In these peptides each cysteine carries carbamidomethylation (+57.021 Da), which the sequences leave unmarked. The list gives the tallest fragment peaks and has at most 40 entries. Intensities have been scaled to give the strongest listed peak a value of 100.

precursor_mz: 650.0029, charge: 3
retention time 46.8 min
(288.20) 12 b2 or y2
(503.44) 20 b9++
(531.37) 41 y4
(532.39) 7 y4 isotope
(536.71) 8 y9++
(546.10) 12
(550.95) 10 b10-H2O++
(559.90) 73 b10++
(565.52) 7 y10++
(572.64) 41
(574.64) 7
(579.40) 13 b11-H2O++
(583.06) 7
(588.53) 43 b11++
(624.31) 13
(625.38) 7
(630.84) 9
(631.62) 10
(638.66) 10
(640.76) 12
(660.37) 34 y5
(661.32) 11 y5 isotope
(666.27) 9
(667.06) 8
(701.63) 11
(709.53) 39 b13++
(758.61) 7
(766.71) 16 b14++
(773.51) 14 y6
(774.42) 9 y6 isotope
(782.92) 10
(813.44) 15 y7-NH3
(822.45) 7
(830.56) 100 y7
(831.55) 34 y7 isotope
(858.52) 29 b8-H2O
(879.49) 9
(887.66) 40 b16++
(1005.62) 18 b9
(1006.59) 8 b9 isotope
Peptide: MRPYASLGEIGLENELR
Certainty: confident
Precursor error: -0.8 ppm
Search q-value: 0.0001
Protein match: Uncharacterized protein (Tb07.28B13.550, Q57WG6)
Measured neutral mass: 1946.987 Da
Order not fixed by the main ion series: M1-L7, E15-L16

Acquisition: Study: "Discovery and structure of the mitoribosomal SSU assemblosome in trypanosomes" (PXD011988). The origin of the sample is Trypanosoma brucei brucei TREU927. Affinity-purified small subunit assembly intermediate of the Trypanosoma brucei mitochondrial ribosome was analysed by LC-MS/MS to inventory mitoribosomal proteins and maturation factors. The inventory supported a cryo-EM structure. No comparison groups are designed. The sample: strain: TREU927; material: affinity-purified mitoribosomal small subunit assembly intermediate. Enzyme used for proteolysis: trypsin. Acquisition instrument: LTQ Orbitrap Elite. MS2 resolution: low (0.5 m/z tolerance).